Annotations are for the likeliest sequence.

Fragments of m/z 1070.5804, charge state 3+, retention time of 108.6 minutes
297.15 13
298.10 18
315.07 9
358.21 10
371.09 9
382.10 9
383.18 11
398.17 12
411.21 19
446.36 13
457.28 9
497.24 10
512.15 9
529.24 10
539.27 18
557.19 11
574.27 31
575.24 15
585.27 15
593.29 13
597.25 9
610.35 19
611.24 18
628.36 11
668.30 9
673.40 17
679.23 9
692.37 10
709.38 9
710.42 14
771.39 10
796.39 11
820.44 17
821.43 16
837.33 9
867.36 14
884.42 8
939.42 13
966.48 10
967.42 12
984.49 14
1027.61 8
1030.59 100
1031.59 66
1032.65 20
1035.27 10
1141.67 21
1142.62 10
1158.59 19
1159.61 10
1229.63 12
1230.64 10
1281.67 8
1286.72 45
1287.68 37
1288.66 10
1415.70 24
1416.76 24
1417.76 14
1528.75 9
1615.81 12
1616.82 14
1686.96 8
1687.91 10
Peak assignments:
446.36 y(3) +WLK
574.27 y(4) +Q
673.40 y(5) +V
820.44 y(6) +F
1030.59 y(8) +PI
1158.59 y(9) +Q
1229.63 y(10) +A
1286.72 y(11) +G
1415.70 y(12) +E
1528.75 y(13) +I
1615.81 y(14) +S
1686.96 y(15) +A
315.07 b(3) +LNS
529.24 b(5) +LT
628.36 b(6) +V
984.49 b(10)
1281.67 b(13) +PAE
297.15 b(3)-H2O
298.10 b(3)-NH3
610.35 b(6)-H2O
709.38 b(7)-H2O
710.42 b(7)-NH3
966.48 b(10)-H2O
411.21 b(4)-NH3 or y(6)++
575.24 y(4) iso1
1031.59 y(8) iso1
1159.61 y(9) iso1
1230.64 y(10) iso1
1287.68 y(11) iso1
1416.76 y(12) iso1
1616.82 y(14) iso1
1687.91 y(15) iso1
Likeliest peptide: LNSLTVVAGEPAELQASIEGAQPIFVQWLK at M+1, 90%
Elemental formula: C147H234N36O44 | Intensity explained: 63% | Protein match: Titin (TTN, Q8WZ42) | Taxon: Homo sapiens | Stretches of unproven order: L1-S3, L4-T5, V7-E10, P11-E13, L14-Q15, P23-I24, W28-K30

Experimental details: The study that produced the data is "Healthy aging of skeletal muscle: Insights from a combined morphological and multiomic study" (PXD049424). Sample from Homo sapiens. Conditions of this sample: material: skeletal muscle biopsy; clinical group: healthy (no neuromuscular disorder); extract: whole tissue protein lysate, tryptic digest. The peptides result from digestion with trypsin. Acquisition: HCD on Orbitrap Fusion Lumos. MS2 resolution: low (0.5 m/z tolerance).